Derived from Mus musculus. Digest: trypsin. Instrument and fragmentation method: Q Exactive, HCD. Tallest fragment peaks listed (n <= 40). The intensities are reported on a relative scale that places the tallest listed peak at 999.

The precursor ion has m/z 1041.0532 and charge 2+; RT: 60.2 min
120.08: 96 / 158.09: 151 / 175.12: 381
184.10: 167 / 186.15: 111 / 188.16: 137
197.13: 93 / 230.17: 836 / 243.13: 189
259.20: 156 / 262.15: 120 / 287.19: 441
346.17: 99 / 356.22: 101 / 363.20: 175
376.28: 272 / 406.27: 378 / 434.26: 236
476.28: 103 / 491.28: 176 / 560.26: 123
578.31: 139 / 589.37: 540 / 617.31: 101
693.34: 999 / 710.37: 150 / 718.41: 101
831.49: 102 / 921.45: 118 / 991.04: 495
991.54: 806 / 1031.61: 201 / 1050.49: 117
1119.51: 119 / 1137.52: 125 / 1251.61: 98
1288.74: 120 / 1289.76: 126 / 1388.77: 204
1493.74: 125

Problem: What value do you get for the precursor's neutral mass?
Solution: 2080.092 Da, which is the difference m/z − 1.00728 multiplied by 2.

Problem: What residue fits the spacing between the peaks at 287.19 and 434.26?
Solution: The gap is 147.07, which matches phenylalanine (F), residue mass 147.07.

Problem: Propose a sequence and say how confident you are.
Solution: (+229.16)-GFGSDK(+100.02)ESILELITSR
Estimated confidence: fairly high

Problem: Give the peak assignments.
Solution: imm F at 120.08, y1-NH3 at 158.09, y1 at 175.12, tag ion at 230.17, int. LE at 243.13, a1 at 259.20, y2 at 262.15, b1 at 287.19, y3-NH3 at 346.17, int. ILE at 356.22, y3 at 363.20, a2 at 406.27, b2 at 434.26, y4 at 476.28, b3 at 491.28, b8-H2O^2 at 560.26, b4 at 578.31, y5 at 589.37, b5 at 693.34, y6 at 718.41, y7 at 831.49, b6 at 921.45, y9 at 1031.61, b7 at 1050.49, b8-H2O at 1119.51, b8 at 1137.52, y11 at 1388.77